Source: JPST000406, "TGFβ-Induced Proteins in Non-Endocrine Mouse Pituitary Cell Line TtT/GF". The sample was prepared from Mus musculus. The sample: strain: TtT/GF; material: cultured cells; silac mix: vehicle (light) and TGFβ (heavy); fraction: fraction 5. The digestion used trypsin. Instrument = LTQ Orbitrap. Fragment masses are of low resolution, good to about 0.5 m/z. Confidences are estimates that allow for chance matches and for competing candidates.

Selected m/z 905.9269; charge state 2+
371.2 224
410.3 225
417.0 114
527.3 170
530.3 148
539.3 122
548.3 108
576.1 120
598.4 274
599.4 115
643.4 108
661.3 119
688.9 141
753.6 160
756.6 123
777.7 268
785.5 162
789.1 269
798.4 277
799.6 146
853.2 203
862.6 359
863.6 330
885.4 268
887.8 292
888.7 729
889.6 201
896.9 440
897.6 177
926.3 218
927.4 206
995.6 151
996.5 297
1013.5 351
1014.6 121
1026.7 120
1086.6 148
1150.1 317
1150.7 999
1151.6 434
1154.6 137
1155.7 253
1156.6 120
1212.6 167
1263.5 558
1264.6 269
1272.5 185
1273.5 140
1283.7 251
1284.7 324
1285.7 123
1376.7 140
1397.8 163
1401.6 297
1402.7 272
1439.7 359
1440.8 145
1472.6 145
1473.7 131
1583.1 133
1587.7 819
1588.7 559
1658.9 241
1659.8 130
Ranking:
- SFAELLHQC[+57.0215]WEADAK[+6.0201] | 99%
Chemical formula: C74[13C]6H117N21O25S
Error: -3.3 ppm
Explained intensity: 62%
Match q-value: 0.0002
Protein: Mitogen-activated protein kinase kinase kinase 20 (Map3k20, Q9ESL4)
Position in protein: 234-248
Taxon: Mus musculus
Observed mass: 1809.839 Da
Labelled peaks:
y4	410.3
y5 +E	539.3
y7 +C[+57.0215]W	885.4
y8 +Q	1013.5
y9 +H	1150.7
y9++	576.1
y10 +L	1263.5
y11 +L	1376.7
y11++	688.9
y12++ +E	753.6
y13++ +A	789.1
y14++ +F	862.6
b5	548.3
b6 +L	661.3
b7 +H	798.4
b8 +Q	926.3
b9 +C[+57.0215]	1086.6
b10 +W	1272.5
b11 +E	1401.6
b12 +A	1472.6
b13 +D	1587.7
b14 +A	1658.9
y8-H2O	995.6
y8-NH3	996.5
b4-H2O	417.0
b5-H2O	530.3
b6-H2O	643.4
precursor-H2O++	896.9
b7 isotope	799.6
y8 isotope	1014.6
y9 isotope	1151.6
y10 isotope	1264.6
b10 isotope	1273.5
b11 isotope	1402.7
b12 isotope	1473.7
b13 isotope	1588.7
b14 isotope	1659.8